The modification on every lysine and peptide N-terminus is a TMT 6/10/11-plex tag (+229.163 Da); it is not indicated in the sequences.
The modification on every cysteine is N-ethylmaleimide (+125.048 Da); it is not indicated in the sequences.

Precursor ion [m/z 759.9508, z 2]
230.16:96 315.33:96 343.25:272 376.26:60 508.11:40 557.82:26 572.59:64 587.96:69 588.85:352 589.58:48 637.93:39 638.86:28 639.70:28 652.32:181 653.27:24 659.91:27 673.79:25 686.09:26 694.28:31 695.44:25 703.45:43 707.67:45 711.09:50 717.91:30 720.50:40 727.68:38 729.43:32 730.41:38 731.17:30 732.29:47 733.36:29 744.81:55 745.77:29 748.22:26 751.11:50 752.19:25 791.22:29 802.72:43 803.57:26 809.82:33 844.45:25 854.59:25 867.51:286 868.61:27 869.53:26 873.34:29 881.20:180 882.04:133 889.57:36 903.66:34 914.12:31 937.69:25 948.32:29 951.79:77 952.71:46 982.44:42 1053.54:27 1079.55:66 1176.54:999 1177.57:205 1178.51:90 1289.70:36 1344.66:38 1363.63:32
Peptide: LPPDFFSVLVR, probability 99%
Theoretical neutral mass: 1517.8809 Da
Bond coverage: 6 of 10
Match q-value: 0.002
Neutral mass: 1517.887 Da
Order not shown by the fragments: F6-V10
Explained peaks: a1 (315.33) | b1 (343.25) | y10++ (588.85) | b4 (652.32) | b4 13C (653.27) | y6-NH3 (703.45) | y6 (720.50) | y7 (867.51) | y7 13C (868.61) | y8 (982.44) | y9 (1079.55) | y10 (1176.54) | y10 13C (1177.57) | b10 (1344.66)

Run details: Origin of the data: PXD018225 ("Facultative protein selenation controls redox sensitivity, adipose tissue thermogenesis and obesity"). The specimen is from Mus musculus. Proteolytic enzyme: trypsin. MS instrument: LTQ Orbitrap Velos | fragmentation: CID. The fragment scans are low resolution (about ±0.5 m/z).